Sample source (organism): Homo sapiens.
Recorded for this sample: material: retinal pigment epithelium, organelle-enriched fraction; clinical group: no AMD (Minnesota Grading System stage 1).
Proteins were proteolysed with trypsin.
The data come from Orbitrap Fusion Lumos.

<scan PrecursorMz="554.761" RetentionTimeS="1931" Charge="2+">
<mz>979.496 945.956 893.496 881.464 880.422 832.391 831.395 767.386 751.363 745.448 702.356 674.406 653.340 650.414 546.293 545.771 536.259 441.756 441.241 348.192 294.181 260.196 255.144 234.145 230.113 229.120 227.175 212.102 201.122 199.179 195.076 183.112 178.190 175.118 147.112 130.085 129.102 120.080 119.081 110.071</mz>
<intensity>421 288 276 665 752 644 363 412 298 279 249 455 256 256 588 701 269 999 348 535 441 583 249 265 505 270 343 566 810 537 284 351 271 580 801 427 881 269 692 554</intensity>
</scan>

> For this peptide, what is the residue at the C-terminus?
Lysine, i.e. K.

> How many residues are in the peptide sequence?
9 amino acid residues.

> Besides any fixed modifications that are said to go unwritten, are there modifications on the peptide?
No modifications to list.

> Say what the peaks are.
y1 +K 147.112, y2 +S 234.145, y6 751.363, y7 +E 880.422, b2 +EV 229.120, y1-H2O 129.102, y1-NH3 130.085, a2 201.122

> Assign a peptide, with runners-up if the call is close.
EVEEMKESK
How sure: 0.98

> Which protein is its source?
Calnexin (CANX, P27824), residues 105 to 113.

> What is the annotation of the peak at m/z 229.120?
m/z: 229.120 | Ion: b2 | Description: the first 2 residues (EV), charge 1+

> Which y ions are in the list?
y1, y2, y6 and y7.

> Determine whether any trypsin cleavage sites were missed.
Missed sites: 1, after K6.